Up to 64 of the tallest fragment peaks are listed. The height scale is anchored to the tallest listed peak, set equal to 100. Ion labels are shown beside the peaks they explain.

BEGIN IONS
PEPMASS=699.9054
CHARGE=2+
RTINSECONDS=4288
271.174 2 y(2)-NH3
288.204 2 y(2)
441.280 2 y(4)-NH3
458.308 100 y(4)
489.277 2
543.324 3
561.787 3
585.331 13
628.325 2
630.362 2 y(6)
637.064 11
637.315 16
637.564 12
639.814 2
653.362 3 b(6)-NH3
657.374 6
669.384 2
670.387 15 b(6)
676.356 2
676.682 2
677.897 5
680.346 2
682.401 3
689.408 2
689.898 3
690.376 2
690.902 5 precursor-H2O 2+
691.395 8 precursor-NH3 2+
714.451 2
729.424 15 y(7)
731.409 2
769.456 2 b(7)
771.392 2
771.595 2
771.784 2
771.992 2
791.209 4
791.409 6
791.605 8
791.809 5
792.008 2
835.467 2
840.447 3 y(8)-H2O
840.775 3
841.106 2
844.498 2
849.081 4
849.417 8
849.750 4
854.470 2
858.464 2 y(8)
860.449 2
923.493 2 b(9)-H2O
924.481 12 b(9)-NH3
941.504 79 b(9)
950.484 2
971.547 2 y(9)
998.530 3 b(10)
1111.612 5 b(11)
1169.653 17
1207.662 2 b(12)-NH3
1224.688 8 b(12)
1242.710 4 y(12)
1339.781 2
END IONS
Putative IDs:
  RGTILEVGDGIIR, probability 99%
Modified residues: none | Formula: C60H107N19O19 | Monoisotopic mass: 1397.7991 Da | Error: -2.0 ppm | Matched intensity: 61% | Bond coverage: 9 of 12 | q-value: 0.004 | Measured neutral mass: 1397.796 Da | Peptide ends: one end was not made by the enzyme

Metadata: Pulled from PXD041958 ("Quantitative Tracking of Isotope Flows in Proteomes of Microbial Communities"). Chemoautotrophic acid mine drainage biofilms grown in laboratory bioreactors with (15NH4)2SO4 as nitrogen source; whole-cell protein extract digested and analysed by LC-MS/MS on an LTQ Orbitrap Velos with Orbitrap MS2. Experimental condition: organism: acid mine drainage microbial community; material: biofilm; time: time point 0; setting: laboratory bioreactor, 40 °C, aerobic. For digestion, trypsin was used. Instrument and fragmentation method: LTQ Orbitrap Velos, CID.